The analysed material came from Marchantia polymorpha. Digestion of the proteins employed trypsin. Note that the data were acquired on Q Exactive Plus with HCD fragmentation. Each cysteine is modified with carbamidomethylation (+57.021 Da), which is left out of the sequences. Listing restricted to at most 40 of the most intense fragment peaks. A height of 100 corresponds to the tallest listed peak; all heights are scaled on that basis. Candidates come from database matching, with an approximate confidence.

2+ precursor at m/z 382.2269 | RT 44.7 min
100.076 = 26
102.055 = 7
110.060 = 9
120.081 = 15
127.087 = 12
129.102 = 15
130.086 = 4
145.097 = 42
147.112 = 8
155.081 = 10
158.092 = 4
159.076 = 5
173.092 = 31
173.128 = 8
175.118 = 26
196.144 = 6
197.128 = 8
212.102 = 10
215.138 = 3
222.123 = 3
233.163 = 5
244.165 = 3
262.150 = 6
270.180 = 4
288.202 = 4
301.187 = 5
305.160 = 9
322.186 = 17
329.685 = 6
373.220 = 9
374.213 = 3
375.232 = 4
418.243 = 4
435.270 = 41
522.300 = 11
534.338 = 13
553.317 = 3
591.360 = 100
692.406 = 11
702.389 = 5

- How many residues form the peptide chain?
  Number of residues: 7.

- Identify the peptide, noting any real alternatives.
  ATGVLFR
Certainty: very high
Alternative assignments: none found

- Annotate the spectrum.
  175.118	y1
322.186	y2
435.270	y3
534.338	y4
591.360	y5
692.406	y6
173.092	b2
158.092	y1-17
305.160	y2-17
418.243	y3-17
155.081	b2-18
212.102	b3-18
145.097	a2
373.220	precursor-18^2+
159.076	int(TG)
270.180	int(GVL)
120.081	immonium F

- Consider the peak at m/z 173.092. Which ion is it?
  Assignment for m/z 173.092: b2, i.e. the first 2 residues (AT), charge 1+.

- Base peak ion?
  Peak m/z 591.360 -> y5: the last 5 residues (GVLFR), charge 1+.

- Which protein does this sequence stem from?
  Uncharacterized protein (AXG93_313s1050, A0A176VD22), residues 139 to 145.